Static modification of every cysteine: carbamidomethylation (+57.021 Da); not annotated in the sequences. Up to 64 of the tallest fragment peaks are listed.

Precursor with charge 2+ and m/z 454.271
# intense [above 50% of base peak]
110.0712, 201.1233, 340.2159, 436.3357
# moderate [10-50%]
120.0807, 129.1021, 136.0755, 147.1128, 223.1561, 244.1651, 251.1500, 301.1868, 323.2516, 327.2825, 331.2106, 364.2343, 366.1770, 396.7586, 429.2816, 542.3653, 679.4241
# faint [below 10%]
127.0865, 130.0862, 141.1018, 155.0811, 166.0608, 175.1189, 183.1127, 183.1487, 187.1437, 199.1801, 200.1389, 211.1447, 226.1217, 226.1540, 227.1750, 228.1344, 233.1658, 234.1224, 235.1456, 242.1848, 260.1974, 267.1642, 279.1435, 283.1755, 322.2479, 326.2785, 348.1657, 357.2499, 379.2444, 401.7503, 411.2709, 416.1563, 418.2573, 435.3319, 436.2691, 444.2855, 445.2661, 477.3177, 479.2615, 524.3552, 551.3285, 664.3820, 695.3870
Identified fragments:
  147.1128 y1 +K
  244.1651 y2 +P
  301.1868 y3 +G
  429.2816 y4 +K
  542.3653 y5 +L
  366.1770 b3 +HEV
  479.2615 b4 +L
  664.3820 b6 +KG
  129.1021 y1-18
  130.0862 y1-17
  226.1540 y2-18
  283.1755 y3-18
  411.2709 y4-18
  348.1657 b3-18
  445.2661 precursor-18^2
  110.0712 imm H
Top candidate: HEVLKGPK (0.60); HELVKGPK (0.15)
These differ by one swap of neighbours.

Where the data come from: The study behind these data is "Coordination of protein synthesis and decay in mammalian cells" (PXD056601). This one is from Mus musculus. Digestion protease: trypsin. Peptides were fragmented with HCD and the spectra were recorded on Orbitrap Exploris 480.